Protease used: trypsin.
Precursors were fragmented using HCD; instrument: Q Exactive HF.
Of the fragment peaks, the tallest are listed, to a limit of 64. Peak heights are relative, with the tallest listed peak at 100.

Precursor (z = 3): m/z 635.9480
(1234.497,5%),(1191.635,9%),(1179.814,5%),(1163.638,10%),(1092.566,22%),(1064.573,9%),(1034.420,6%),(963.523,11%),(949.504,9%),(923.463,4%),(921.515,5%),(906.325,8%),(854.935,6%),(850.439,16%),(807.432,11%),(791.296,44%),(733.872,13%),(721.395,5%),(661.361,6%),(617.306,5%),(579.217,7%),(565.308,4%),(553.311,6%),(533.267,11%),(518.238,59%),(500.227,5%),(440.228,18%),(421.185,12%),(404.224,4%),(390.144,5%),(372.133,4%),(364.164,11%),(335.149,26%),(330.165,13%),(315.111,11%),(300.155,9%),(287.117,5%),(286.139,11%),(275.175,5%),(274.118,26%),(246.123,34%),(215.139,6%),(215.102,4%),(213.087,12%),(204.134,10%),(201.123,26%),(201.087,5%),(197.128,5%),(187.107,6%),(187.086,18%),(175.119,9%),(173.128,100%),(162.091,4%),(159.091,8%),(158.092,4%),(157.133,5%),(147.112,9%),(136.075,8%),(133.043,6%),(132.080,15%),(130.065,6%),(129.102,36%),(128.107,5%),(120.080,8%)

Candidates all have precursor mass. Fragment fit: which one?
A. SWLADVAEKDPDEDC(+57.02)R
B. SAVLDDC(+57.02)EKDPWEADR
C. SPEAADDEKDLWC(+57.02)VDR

Which one? A, SWLADVAEKDPDEDC(+57.02)R. Tally of matched b and y ions: 8 for A, 1 for B and 1 for C.

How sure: 99%
Fragment annotation:
m/z 133.043: Imm-C(cam)
m/z 158.092: y_1-NH3+
m/z 159.091: Imm-W
m/z 175.119: y_1+
m/z 246.123: a_2+
m/z 274.118: b_2+
m/z 286.139: internal-ADV
m/z 300.155: internal-LAD
m/z 335.149: y_2+
m/z 440.228: b_4-H2O+
m/z 579.217: y_4+
m/z 791.296: y_6+
m/z 906.325: y_7+
m/z 1034.420: y_8+
m/z 1234.497: y_10+